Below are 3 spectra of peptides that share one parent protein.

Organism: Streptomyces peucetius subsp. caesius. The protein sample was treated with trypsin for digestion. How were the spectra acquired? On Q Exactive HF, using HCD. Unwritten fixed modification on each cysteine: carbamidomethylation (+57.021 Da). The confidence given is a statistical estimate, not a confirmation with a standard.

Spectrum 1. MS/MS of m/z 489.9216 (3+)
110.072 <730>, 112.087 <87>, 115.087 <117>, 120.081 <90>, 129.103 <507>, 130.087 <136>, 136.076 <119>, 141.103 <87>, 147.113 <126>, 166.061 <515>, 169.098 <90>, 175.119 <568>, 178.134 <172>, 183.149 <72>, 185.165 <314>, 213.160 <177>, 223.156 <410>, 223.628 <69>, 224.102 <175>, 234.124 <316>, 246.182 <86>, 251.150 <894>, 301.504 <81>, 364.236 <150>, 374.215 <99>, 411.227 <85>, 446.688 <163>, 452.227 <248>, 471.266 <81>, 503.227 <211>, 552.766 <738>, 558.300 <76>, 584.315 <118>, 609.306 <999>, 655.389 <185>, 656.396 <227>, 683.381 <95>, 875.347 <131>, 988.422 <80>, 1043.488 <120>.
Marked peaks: {"y1": 175.119, "y3 2+": 223.628, "y8 2+": 446.688, "y9 2+": 503.227, "y10 2+": 552.766, "y11 2+": 609.306, "y12 3+": 452.227, "b2": 251.150, "b3": 364.236, "y8-NH3": 875.347, "y9-NH3": 988.422, "a2": 223.156, "internal IV-CO": 185.165, "internal IV": 213.160, "immonium H": 110.072, "immonium R-NH3": 112.087}
Ranked matches:
1. IHIVLGCGGDRDR [85%]
2. LHIVLGCGGDRDR [15%]
These differ only by I and L, which have the same mass.

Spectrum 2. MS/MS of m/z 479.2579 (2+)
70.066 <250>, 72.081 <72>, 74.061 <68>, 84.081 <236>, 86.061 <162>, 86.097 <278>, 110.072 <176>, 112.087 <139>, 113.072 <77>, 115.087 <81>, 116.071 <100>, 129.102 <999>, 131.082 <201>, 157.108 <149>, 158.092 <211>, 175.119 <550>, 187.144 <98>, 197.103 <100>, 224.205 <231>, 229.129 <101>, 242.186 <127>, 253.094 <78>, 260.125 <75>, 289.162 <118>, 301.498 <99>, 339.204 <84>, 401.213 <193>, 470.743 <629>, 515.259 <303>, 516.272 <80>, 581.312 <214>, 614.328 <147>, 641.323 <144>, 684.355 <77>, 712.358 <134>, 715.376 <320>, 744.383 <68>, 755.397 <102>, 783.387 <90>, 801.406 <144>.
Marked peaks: {"y1": 175.119, "y8": 744.383, "y9": 801.406, "b7": 641.323, "b8": 712.358, "b9": 783.387, "y1-H2O": 157.108, "y1-NH3": 158.092, "y2-NH3": 229.129, "b2-NH3": 197.103, "a9": 755.397, "parent-NH3 2+": 470.743, "immonium P": 70.066, "immonium R-NH3": 112.087}
Ranked matches:
1. RGPMGAAAAR [99%]

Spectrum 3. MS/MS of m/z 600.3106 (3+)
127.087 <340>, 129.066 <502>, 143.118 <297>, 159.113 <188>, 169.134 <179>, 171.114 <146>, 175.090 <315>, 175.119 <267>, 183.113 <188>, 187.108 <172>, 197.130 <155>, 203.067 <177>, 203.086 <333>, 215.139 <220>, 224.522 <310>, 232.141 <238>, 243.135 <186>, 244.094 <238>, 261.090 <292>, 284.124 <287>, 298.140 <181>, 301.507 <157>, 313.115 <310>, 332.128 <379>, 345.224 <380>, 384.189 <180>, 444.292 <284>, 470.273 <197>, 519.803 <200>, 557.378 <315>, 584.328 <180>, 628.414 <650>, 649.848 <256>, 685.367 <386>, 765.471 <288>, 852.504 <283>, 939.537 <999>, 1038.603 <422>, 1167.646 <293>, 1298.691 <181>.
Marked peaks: {"y1": 175.119, "y2": 232.141, "y3": 345.224, "y4": 444.292, "y5": 557.378, "y6": 628.414, "y7": 765.471, "y8": 852.504, "y9": 939.537, "y9 2+": 470.273, "y10": 1038.603, "y10 2+": 519.803, "y11": 1167.646, "y11 2+": 584.328, "y12": 1298.691, "y12 2+": 649.848, "y13 2+": 685.367, "b2": 129.066, "b3": 244.094, "b4-H2O": 313.115, "internal VA-CO": 143.118, "internal SV-CO": 159.113, "internal VA": 171.114, "internal AM-CO": 175.090, "internal SV": 187.108, "internal DS": 203.067, "internal AM": 203.086, "internal ME": 261.090, "internal AME": 332.128}
Ranked matches:
1. GADSVAMEVSSHALVLGR [99%]

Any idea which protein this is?
UDP-N-acetylmuramoyl-L-alanyl-D-glutamate--2,6-diaminopimelate ligase (murE, A0ABY6I3T1).

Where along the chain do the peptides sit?
GADSVAMEVSSHALVLGR (229-246), IHIVLGCGGDRDR (430-442), RGPMGAAAAR (445-454).

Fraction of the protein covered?
41/560 residues (7%).